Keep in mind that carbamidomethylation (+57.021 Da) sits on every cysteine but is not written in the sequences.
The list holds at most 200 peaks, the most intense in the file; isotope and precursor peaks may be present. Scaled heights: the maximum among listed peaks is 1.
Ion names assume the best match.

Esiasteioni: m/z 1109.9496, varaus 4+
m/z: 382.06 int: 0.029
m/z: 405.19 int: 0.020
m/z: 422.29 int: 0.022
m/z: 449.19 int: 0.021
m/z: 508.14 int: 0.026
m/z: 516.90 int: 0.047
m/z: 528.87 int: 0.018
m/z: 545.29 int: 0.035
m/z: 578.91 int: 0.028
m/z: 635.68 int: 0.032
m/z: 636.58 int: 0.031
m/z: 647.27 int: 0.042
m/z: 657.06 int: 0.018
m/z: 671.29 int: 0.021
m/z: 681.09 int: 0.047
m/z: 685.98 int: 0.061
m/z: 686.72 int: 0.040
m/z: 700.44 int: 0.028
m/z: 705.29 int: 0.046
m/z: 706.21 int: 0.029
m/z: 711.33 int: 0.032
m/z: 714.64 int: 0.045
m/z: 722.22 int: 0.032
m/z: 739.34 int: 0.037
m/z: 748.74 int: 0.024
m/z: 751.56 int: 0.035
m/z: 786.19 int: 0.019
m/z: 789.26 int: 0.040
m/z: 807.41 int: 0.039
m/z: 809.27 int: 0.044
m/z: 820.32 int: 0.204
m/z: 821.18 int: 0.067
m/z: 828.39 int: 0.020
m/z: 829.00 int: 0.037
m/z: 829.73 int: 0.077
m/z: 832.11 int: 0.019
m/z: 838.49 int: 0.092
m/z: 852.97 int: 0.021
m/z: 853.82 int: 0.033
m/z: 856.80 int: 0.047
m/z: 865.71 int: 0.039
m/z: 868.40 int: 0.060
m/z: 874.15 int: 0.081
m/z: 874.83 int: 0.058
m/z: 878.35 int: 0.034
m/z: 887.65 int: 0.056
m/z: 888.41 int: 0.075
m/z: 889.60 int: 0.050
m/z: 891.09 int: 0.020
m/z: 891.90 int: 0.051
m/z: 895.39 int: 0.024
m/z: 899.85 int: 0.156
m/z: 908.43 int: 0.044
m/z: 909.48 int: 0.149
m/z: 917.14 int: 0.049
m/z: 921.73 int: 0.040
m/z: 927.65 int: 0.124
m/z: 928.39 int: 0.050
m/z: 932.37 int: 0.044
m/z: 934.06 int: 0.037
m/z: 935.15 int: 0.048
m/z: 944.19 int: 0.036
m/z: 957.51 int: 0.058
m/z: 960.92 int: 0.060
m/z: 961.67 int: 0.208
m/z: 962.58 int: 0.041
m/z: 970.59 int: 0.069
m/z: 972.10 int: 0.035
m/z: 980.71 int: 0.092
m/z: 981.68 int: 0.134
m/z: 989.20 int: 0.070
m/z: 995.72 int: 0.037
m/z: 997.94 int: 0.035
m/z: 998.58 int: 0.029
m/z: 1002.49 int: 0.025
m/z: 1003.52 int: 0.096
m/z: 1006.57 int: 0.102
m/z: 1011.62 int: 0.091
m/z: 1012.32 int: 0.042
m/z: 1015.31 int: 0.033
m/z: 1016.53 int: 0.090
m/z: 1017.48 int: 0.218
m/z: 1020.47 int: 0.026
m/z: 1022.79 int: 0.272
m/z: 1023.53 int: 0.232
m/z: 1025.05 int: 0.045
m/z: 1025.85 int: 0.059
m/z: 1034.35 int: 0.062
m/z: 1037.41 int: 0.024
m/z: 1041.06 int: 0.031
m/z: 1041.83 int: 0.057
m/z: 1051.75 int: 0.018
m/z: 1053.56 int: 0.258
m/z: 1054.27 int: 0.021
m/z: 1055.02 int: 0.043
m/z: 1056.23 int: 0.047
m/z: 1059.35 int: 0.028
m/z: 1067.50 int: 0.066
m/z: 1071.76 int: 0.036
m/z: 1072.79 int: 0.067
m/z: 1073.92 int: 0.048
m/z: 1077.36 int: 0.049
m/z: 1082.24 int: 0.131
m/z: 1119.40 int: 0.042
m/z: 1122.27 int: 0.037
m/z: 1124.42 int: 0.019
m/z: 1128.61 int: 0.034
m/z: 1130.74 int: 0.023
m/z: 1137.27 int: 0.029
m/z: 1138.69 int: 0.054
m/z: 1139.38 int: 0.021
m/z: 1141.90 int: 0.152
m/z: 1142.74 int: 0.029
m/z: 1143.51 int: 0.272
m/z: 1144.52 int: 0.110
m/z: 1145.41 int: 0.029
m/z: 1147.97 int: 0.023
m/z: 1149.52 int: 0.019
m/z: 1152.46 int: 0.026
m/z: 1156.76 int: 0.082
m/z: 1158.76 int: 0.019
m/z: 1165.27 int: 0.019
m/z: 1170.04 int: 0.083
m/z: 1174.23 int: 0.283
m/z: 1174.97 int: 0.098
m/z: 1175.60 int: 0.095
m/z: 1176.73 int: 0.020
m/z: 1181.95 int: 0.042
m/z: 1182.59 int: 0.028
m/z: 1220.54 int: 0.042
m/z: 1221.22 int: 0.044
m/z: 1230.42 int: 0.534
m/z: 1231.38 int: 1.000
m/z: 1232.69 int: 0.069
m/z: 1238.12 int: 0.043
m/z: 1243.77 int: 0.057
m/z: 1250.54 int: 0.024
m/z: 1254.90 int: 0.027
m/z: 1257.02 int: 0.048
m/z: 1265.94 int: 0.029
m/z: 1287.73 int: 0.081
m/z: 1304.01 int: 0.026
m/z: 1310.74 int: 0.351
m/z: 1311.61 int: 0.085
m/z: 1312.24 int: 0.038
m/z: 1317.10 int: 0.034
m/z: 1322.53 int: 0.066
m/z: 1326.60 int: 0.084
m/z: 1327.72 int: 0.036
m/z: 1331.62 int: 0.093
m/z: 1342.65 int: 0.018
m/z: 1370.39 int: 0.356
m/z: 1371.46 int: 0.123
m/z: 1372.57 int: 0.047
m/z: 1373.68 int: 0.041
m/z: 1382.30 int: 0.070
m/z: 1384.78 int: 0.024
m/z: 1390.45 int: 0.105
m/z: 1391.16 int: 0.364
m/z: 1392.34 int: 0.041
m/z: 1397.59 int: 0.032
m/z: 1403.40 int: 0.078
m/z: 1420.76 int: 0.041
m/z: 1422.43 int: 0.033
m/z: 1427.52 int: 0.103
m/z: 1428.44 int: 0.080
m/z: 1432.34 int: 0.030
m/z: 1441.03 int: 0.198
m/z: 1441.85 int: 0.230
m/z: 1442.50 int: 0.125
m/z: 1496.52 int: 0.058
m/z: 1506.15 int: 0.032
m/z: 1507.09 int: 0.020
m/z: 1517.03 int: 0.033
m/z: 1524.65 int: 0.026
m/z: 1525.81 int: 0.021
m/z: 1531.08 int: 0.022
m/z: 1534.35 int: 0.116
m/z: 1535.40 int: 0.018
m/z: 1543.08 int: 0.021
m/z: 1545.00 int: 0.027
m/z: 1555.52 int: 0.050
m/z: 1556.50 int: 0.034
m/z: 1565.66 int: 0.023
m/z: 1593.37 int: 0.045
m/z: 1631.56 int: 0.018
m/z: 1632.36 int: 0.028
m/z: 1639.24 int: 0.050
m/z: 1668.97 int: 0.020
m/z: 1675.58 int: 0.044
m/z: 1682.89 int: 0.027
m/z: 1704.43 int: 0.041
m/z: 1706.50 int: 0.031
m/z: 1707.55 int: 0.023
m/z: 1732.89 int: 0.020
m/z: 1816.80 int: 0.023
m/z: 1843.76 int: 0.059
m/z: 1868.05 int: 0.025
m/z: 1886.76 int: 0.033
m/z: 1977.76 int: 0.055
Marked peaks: 739.34 y5; 838.49 y6 +V; 909.48 y7 +A; 1143.51 y9 +PH; 981.68 y15^2; 1053.56 y17^2 +GS; 1230.42 y21^2; 1310.74 y22^2 +C; 874.15 y22^3; 1390.45 y23^2 +C; 1022.79 y26^3 +GQT; 1141.90 y29^3 +CPV; 1370.39 b12; 1427.52 b13 +G; 1816.80 b16 +QTC; 820.32 y6-18; 927.65 y23^3 or b8; 1082.24 y18^2 or y28-18^3; 1441.03 y24^2 or y37^3; 821.18 y6-18 13C; 1144.52 y9 13C; 1371.46 b12 13C; 1428.44 b13 13C
Best hit: DIGCDQHTSCPVGQTCCPSLGGSWACCQLPHAVCCEDR selected as M+1
Confidence: fair
Other possibilities: DIGCDQ[Deamidated]HTSCPVGQTCCPSLGGSWACCQLPHAVCCEDR - speculative; DIGCDQHTSCPVGQ[Deamidated]TCCPSLGGSWACCQLPHAVCCEDR - speculative

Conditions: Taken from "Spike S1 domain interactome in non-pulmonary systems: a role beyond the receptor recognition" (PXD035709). The specimen is from Homo sapiens. Protein digestion was performed with trypsin. Spectra were acquired by CID fragmentation; the instrument was LTQ. Expect fragment mass errors of up to 0.5 m/z.